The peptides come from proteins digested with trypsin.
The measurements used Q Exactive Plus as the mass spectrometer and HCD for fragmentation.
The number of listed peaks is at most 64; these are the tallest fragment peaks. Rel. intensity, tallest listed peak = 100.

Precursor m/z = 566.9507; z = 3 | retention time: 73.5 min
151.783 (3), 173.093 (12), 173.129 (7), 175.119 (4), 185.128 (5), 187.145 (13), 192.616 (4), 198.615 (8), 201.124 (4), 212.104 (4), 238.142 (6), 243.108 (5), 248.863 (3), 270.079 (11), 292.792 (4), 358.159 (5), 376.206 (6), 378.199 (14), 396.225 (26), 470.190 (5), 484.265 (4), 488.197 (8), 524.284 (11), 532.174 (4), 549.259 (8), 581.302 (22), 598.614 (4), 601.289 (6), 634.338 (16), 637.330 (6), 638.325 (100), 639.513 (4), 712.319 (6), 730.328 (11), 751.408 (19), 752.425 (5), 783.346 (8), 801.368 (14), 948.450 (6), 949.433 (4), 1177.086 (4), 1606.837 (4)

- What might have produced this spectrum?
  TAADELEAFLGGGAPGGR(+10) (99%)

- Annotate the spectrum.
  b2: 173.093
y1: 185.128
y4 2+: 198.615
internal PGG: 212.104
internal GGGA: 243.108
internal DEL: 358.159
y9 2+: 376.206
y4: 396.225
b5-H2O: 470.190
b5: 488.197
y6: 524.284
y7: 581.302
b6: 601.289
y8: 638.325
b7-H2O: 712.319
b7: 730.328
y9: 751.408
b8-H2O: 783.346
b8: 801.368

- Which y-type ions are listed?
  y1, y4, y6, y7, y8 and y9.

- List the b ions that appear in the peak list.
  b2, b5, b6, b7 and b8.

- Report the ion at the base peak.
  At m/z 638.325: y8, corresponding to the last 8 residues (GGGAPGGR), charge 1+.